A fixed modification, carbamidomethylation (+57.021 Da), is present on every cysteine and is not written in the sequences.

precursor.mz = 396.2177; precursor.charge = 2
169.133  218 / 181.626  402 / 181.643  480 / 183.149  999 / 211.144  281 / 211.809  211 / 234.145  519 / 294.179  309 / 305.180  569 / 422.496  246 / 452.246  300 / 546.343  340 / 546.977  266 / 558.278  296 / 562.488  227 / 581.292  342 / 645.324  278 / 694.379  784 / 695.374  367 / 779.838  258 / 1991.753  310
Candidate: PLEFASK (confidence 99%)
Formula: C37H58N8O11
Theoretical neutral mass: 790.4225 Da
Error: -2.1 ppm
Cleavages seen: 6 of 6
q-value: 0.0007
From protein: Cysteine proteinase 1, mitochondrial (LAP3, Q01532)
Protein positions: 282-288
Species: Saccharomyces cerevisiae
Ion assignments: 183.149 = a2 | 211.144 = b2 | 234.145 = y2 | 305.180 = y3 | 452.246 = y4 | 581.292 = y5 | 645.324 = b6 | 694.379 = y6

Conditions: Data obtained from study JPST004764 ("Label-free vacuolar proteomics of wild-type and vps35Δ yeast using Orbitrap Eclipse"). Sampled organism(s): Saccharomyces cerevisiae. The sample: strain: BY4741; material: isolated vacuoles; genotype: wild type; time: stationary phase. The digestion used trypsin. Instrument: Orbitrap Eclipse, HCD.